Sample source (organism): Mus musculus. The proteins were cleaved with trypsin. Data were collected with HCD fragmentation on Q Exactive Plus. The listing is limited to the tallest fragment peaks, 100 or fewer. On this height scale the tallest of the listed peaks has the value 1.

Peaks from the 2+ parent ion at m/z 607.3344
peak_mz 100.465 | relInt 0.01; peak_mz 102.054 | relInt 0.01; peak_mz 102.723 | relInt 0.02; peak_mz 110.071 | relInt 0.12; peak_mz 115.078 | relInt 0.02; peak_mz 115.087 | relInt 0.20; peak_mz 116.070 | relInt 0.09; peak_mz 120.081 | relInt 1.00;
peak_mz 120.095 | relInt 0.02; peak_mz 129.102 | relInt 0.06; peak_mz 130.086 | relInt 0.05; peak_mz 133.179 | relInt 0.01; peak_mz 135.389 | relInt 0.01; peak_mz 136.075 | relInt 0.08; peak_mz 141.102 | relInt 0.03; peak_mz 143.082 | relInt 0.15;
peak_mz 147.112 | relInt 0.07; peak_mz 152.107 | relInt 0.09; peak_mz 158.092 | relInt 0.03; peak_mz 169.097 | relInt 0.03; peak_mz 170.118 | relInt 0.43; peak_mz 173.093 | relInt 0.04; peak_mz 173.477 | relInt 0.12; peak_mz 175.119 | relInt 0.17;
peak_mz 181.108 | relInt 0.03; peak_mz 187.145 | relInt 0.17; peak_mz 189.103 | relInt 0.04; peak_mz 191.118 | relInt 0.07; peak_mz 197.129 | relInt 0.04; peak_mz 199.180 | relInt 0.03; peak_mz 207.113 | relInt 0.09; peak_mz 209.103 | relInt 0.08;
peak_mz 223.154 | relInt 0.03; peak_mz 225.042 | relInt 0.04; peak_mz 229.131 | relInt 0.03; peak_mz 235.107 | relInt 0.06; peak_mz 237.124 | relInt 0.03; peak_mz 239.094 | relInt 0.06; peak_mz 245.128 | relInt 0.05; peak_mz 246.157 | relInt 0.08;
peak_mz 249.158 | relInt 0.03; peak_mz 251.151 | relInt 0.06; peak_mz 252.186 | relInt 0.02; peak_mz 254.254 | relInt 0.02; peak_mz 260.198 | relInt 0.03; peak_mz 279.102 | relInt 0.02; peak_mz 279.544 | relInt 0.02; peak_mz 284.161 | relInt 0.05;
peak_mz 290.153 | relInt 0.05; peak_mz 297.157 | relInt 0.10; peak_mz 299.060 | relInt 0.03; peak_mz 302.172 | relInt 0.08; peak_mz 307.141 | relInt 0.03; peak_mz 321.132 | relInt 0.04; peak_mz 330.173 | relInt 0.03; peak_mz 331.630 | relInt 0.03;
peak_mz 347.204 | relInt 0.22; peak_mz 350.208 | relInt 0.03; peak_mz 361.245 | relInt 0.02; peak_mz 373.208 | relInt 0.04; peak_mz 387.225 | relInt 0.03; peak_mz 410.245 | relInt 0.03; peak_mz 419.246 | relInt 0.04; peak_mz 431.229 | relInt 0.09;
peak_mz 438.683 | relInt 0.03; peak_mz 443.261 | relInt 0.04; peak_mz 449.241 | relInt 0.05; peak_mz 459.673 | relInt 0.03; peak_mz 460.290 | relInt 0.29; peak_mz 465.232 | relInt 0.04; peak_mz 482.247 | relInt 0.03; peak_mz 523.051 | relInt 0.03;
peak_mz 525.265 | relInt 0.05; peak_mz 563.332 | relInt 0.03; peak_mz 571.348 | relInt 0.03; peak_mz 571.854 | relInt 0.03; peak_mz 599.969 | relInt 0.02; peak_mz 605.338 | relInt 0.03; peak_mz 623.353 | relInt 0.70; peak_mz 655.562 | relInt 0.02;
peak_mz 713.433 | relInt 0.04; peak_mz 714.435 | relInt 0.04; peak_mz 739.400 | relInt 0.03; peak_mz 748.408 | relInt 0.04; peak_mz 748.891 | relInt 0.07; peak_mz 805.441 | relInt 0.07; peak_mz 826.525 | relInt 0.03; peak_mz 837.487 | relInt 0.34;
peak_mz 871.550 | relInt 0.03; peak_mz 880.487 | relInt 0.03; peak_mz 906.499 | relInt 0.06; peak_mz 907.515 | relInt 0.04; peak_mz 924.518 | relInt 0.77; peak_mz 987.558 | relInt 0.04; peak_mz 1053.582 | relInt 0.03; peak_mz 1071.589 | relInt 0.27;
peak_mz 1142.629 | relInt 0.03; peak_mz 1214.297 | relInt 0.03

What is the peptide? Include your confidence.
- AAFSK[+86.0368]YLTAR | very likely, 90%

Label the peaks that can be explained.
a2 = 115.087; imm(F) = 120.081; imm(Y) = 136.075; b2 = 143.082; y1-NH3 = 158.092; internal TA = 173.093; y1 = 175.119; internal FS-CO = 207.113; y2-NH3 = 229.131; internal FS = 235.107; y2 = 246.157; internal SK[+86.0368]-H2O = 284.161; b3 = 290.153; internal SK[+86.0368] = 302.172; y3 = 347.204; y6-H2O 2+ = 410.245; y6 2+ = 419.246; internal FSK[+86.0368]-H2O = 431.229; y4-NH3 = 443.261; internal FSK[+86.0368] = 449.241; y4 = 460.290; internal SK[+86.0368]Y = 465.232; y5-H2O = 605.338; y5 = 623.353; y6 = 837.487; y7-H2O = 906.499; y7 = 924.518; y8-H2O = 1053.582; y8 = 1071.589; y9 = 1142.629

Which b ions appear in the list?
b2 and b3.